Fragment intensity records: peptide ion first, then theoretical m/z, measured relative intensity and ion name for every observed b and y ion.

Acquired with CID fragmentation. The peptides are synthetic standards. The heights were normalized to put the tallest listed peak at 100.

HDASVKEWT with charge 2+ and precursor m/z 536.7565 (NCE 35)
1) 253.093 (48%) "b_2"
2) 282.145 (2%) "y_4++"
3) 306.145 (29%) "y_2"
4) 324.130 (10%) "b_3"
5) 375.195 (18%) "y_6++"
6) 384.188 (6%) "b_7++"
7) 411.162 (6%) "b_4"
8) 435.187 (3%) "y_3"
9) 468.227 (25%) "y_8++"
10) 477.227 (100%) "b_8++"
11) 510.231 (29%) "b_5"
12) 563.282 (10%) "y_4"
13) 638.326 (20%) "b_6"
14) 662.351 (6%) "y_5"
15) 749.383 (50%) "y_6"
16) 767.368 (15%) "b_7"
17) 820.420 (38%) "y_7"
18) 935.447 (23%) "y_8"
19) 953.448 (4%) "b_8"

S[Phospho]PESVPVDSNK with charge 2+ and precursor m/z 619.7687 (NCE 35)
1) 261.156 (2%) "y_2"
2) 265.058 (5%) "b_2"
3) 348.188 (8%) "y_3"
4) 394.101 (10%) "b_3"
5) 463.215 (14%) "y_4"
6) 481.133 (6%) "b_4"
7) 487.743 (2%) "y_9++"
8) 536.269 (4%) "y_10++"
9) 562.283 (60%) "y_5"
10) 580.201 (17%) "b_5"
11) 659.336 (100%) "y_6"
12) 677.254 (2%) "b_6"
13) 758.404 (16%) "y_7"
14) 776.323 (2%) "b_7"
15) 845.436 (18%) "y_8"
16) 891.350 (3%) "b_8"
17) 974.479 (2%) "y_9"
18) 1092.425 (2%) "b_10"

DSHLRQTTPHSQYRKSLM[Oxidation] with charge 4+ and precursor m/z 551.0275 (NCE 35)
1) 166.053 (5%) "y_1"
2) 279.137 (2%) "y_2"
3) 305.159 (7%) "b_5++"
4) 340.125 (8%) "b_3"
5) 369.188 (10%) "b_6++"
6) 389.198 (3%) "y_9+++"
7) 391.863 (2%) "b_10+++"
8) 407.218 (3%) "y_6++"
9) 419.712 (12%) "b_7++"
10) 421.549 (32%) "y_10+++"
11) 453.209 (7%) "b_4"
12) 455.231 (3%) "y_11+++"
13) 470.236 (23%) "b_8++"
14) 471.247 (8%) "y_7++"
15) 488.914 (3%) "y_12+++"
16) 494.264 (3%) "y_4"
17) 514.763 (23%) "y_8++"
18) 517.915 (30%) "b_13+++"
19) 531.600 (12%) "y_13+++"
20) 569.948 (3%) "b_14+++"
21) 583.634 (52%) "y_14+++"
22) 587.292 (7%) "b_10++"
23) 609.310 (5%) "b_5"
24) 612.647 (8%) "b_15+++"
25) 621.328 (97%) "y_15+++"
26) 630.808 (3%) "b_11++"
27) 631.819 (100%) "y_10++"
28) 641.658 (7%) "b_16+++"
29) 650.365 (5%) "y_5"
30) 667.015 (62%) "y_16+++"
31) 679.352 (55%) "b_17+++"
32) 682.343 (13%) "y_11++"
33) 696.025 (3%) "y_17+++"
34) 732.867 (7%) "y_12++"
35) 737.369 (2%) "b_6"
36) 796.896 (5%) "y_13++"
37) 813.429 (2%) "y_6"
38) 939.464 (5%) "b_8"
39) 941.487 (2%) "y_7"
40) 1028.519 (5%) "y_8"

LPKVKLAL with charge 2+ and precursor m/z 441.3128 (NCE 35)
1) 132.102 (1%) "y_1"
2) 203.139 (3%) "y_2"
3) 211.144 (5%) "b_2"
4) 336.244 (38%) "y_6++"
5) 339.239 (3%) "b_3"
6) 375.765 (18%) "b_7++"
7) 384.771 (100%) "y_7++"
8) 543.386 (11%) "y_5"
9) 566.402 (2%) "b_5"
10) 671.481 (18%) "y_6"
11) 679.487 (4%) "b_6"
12) 750.524 (4%) "b_7"
13) 768.534 (9%) "y_7"

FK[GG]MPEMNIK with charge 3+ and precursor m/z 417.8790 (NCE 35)
1) 147.113 (3%) "y_1"
2) 195.610 (2%) "b_2++"
3) 253.144 (12%) "y_4++"
4) 260.197 (7%) "y_2"
5) 261.131 (35%) "b_3++"
6) 309.657 (10%) "b_4++"
7) 317.665 (2%) "y_5++"
8) 366.191 (100%) "y_6++"
9) 374.240 (78%) "y_3"
10) 390.214 (66%) "b_2"
11) 431.712 (18%) "y_7++"
12) 439.699 (7%) "b_6++"
13) 496.720 (4%) "b_7++"
14) 505.280 (87%) "y_4"
15) 521.254 (64%) "b_3"
16) 553.262 (7%) "b_8++"
17) 618.307 (3%) "b_4"
18) 634.323 (16%) "y_5"
19) 731.376 (37%) "y_6"
20) 747.349 (8%) "b_5"
21) 862.416 (1%) "y_7"

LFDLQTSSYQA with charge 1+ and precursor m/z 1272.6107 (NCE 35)
1) 376.187 (2%) "b_3"
2) 489.271 (5%) "b_4"
3) 555.241 (2%) "y_5"
4) 617.329 (17%) "b_5"
5) 656.289 (24%) "y_6"
6) 718.377 (15%) "b_6"
7) 784.347 (2%) "y_7"
8) 805.409 (17%) "b_7"
9) 892.441 (18%) "b_8"
10) 897.431 (8%) "y_8"
11) 1055.504 (91%) "b_9"
12) 1183.563 (100%) "b_10"

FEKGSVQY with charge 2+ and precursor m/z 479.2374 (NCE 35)
1) 182.081 (60%) "y_1"
2) 277.118 (18%) "b_2"
3) 310.140 (16%) "y_2"
4) 324.671 (2%) "b_6++"
5) 388.701 (81%) "b_7++"
6) 405.213 (7%) "b_3"
7) 409.208 (2%) "y_3"
8) 462.235 (25%) "b_4"
9) 549.267 (5%) "b_5"
10) 553.262 (5%) "y_5"
11) 648.335 (42%) "b_6"
12) 681.357 (30%) "y_6"
13) 776.394 (100%) "b_7"
14) 810.399 (12%) "y_7"

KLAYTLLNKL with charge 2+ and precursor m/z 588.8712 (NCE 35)
1) 242.186 (10%) "b_2"
2) 260.197 (17%) "y_2"
3) 313.223 (9%) "b_3"
4) 374.240 (15%) "y_3"
5) 402.255 (3%) "b_7++"
6) 432.763 (3%) "y_7++"
7) 459.276 (8%) "b_8++"
8) 468.282 (3%) "y_8++"
9) 476.287 (28%) "b_4"
10) 487.324 (20%) "y_4"
11) 523.324 (100%) "b_9++"
12) 524.824 (3%) "y_9++"
13) 577.334 (13%) "b_5"
14) 600.408 (9%) "y_5"
15) 690.419 (30%) "b_6"
16) 701.456 (25%) "y_6"
17) 803.503 (60%) "b_7"
18) 864.519 (23%) "y_7"
19) 917.545 (59%) "b_8"
20) 935.556 (60%) "y_8"
21) 1045.641 (14%) "b_9"
22) 1048.640 (47%) "y_9"

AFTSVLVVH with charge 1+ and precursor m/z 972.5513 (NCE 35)
1) 320.160 (5%) "b_3"
2) 354.214 (12%) "y_3"
3) 407.193 (2%) "b_4"
4) 467.298 (14%) "y_4"
5) 506.261 (11%) "b_5"
6) 566.366 (5%) "y_5"
7) 619.345 (38%) "b_6"
8) 653.398 (12%) "y_6"
9) 718.413 (100%) "b_7"
10) 754.446 (21%) "y_7"
11) 817.482 (46%) "b_8"
12) 901.514 (5%) "y_8"

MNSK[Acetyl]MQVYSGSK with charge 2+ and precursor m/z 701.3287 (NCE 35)
1) 234.145 (2%) "y_2"
2) 246.091 (15%) "b_2"
3) 291.166 (11%) "y_3"
4) 333.123 (5%) "b_3"
5) 378.198 (41%) "y_4"
6) 381.667 (2%) "b_6++"
7) 450.218 (1%) "y_8++"
8) 503.228 (13%) "b_4"
9) 535.271 (5%) "y_9++"
10) 541.262 (82%) "y_5"
11) 556.249 (2%) "b_9++"
12) 578.787 (40%) "y_10++"
13) 584.760 (14%) "b_10++"
14) 628.276 (2%) "b_11++"
15) 634.269 (17%) "b_5"
16) 635.808 (26%) "y_11++"
17) 640.330 (44%) "y_6"
18) 762.327 (12%) "b_6"
19) 768.389 (72%) "y_7"
20) 861.396 (25%) "b_7"
21) 899.429 (100%) "y_8"
22) 1024.459 (15%) "b_8"
23) 1069.535 (25%) "y_9"
24) 1111.491 (6%) "b_9"
25) 1156.567 (77%) "y_10"
26) 1168.513 (2%) "b_10"
27) 1255.545 (6%) "b_11"
28) 1270.610 (6%) "y_11"

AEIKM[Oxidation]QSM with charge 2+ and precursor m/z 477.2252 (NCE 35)
1) 150.058 (12%) "y_1"
2) 201.087 (61%) "b_2"
3) 237.090 (24%) "y_2"
4) 295.154 (3%) "b_5++"
5) 314.171 (21%) "b_3"
6) 359.184 (10%) "b_6++"
7) 365.149 (3%) "y_3"
8) 377.185 (40%) "y_6++"
9) 402.700 (39%) "b_7++"
10) 442.266 (42%) "b_4"
11) 512.184 (9%) "y_4"
12) 589.301 (5%) "b_5"
13) 640.279 (74%) "y_5"
14) 717.360 (38%) "b_6"
15) 753.363 (100%) "y_6"
16) 804.392 (35%) "b_7"